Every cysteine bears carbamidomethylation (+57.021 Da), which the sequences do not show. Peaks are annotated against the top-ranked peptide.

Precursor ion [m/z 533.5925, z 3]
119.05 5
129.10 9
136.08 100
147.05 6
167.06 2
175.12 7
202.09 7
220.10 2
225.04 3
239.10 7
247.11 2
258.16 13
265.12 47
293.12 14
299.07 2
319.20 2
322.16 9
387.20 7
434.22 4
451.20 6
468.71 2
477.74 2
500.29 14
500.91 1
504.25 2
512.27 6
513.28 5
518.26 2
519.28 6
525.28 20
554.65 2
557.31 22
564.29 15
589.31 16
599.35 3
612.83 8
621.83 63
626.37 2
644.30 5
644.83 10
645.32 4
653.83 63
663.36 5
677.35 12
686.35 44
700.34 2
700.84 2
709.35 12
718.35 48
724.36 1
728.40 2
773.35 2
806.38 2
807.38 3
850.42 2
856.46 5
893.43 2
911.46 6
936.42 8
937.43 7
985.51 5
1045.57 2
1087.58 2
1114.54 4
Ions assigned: y1 +R 175.12 | y2 +M[Oxidation] 322.16 | y3 +E 451.20 | y4 +L 564.29 | y5 +V 663.36 | y9++ 589.31 | y10++ +E 653.83 | y11++ +E 718.35 | b2 +YE 293.12 | b7 936.42 | b7++ 468.71 | y2-CH4SO 258.16 | y3-CH4SO 387.20 | y4-CH4SO 500.29 | y5-CH4SO 599.35 | y6-CH4SO 728.40 | y7-CH4SO 856.46 | y9-CH4SO++ 557.31 | y10-CH4SO++ 621.83 | y10-H2O++ 644.83 | y10-NH3++ 645.32 | y11-CH4SO++ 686.35 | y11-H2O++ 709.35 | a2 265.12 | RQEV internal 513.28 | immonium Y 136.08
Call: YEETRQEVLEM[Oxidation]R (99%)
Modifications: oxidation on M11 | Molecular formula: C66H107N19O25S | Monoisotopic mass: 1597.7406 Da | Mass error: +9.4 ppm | Intensity explained: 77% | Cleavages seen: 8 of 11 | Order not shown by the fragments: T4-E7

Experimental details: Material from Homo sapiens was analysed. Proteolytic enzyme: trypsin. These are HCD spectra.